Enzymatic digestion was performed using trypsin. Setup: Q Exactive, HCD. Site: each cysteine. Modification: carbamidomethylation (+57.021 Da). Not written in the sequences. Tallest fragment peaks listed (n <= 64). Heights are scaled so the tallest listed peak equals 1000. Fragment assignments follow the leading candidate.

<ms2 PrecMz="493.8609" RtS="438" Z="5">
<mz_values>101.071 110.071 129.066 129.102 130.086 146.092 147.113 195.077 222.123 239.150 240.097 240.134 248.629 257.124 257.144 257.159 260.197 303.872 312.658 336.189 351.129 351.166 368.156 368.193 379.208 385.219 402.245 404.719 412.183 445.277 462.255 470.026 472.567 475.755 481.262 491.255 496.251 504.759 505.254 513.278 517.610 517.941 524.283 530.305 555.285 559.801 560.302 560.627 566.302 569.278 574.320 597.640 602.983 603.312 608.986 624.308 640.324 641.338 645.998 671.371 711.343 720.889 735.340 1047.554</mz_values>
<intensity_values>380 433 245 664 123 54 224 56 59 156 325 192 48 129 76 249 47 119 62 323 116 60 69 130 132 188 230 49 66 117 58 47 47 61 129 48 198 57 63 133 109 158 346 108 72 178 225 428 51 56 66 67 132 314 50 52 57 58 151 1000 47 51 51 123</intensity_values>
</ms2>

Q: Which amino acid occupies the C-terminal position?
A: Lysine (K)

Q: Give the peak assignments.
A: Q immonium = 101.071 | H immonium = 110.071 | y1-H2O = 129.102 | y1-NH3 = 130.086 | y1 = 147.113 | b2-H2O = 239.150 | b2-NH3 = 240.134 | b4-NH3^2+ = 248.629 | int(QQ) = 257.124 | b4^2+ = 257.144 | b2 = 257.159 | y2 = 260.197 | b5-NH3^2+ = 312.658 | y6^2+ = 336.189 | b3-NH3 = 368.193 | b3 = 385.219 | y7^2+ = 404.719 | int(PEGQ) = 412.183 | y4 = 445.277 | y9^2+ = 475.755 | b4-NH3 = 496.251 | b4 = 513.278 | y10^2+ = 524.283 | y11^2+ = 559.801 | y11^2+ M+1 = 560.302 | y16^3+ = 566.302 | y5 = 574.320 | y17^3+ = 608.986 | b5-NH3 = 624.308 | b5 = 641.338 | y6 = 671.371 | y14^2+ = 720.889 | y10 = 1047.554

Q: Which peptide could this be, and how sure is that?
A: KQQQQQQQGHKAPAAHPEGQLK
Confidence: confident, 99%

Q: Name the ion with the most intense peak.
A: Assignment for m/z 671.371: y6, i.e. the last 6 residues (PEGQLK), charge 1+.

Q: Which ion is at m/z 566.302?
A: m/z 566.302 is due to y16^3+, that is, the last 16 residues (QQGHKAPAAHPEGQLK), charge 3+.

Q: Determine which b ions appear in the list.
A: b2, b3, b4 and b5.

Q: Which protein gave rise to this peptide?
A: Nucleobindin-1 (NUCB1, Q02818), residues 400 to 421.